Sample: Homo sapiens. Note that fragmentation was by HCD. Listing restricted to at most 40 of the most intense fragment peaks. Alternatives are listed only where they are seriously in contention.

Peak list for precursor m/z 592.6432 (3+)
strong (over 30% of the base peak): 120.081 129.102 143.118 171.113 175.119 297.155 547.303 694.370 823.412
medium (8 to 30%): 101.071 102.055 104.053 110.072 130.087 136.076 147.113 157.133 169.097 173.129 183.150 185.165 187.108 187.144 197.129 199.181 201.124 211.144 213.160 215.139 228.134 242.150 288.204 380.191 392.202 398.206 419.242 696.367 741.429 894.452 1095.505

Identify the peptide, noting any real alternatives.
VAPAQTLSNAEFQMLR, 98%

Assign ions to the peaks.
120.081 = imm F | 175.119 = y1 | 694.370 = y5 | 143.118 = a2 | 171.113 = b2 | 297.155 = int(PAQ) | 547.303 = y4 | 823.412 = y6 | 419.242 = y3 | 187.144 = int(TL-CO) | 215.139 = int(TL) | 288.204 = y2 | 102.055 = imm E | 169.097 = int(AP) | 101.071 = imm Q | 201.124 = int(LS) | 894.452 = y7 | 173.129 = int(LS-CO) | 104.053 = imm M | 398.206 = int(PAQT) | 197.129 = int(TL-H2O)

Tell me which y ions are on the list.
y1, y2, y3, y4, y5, y6 and y7.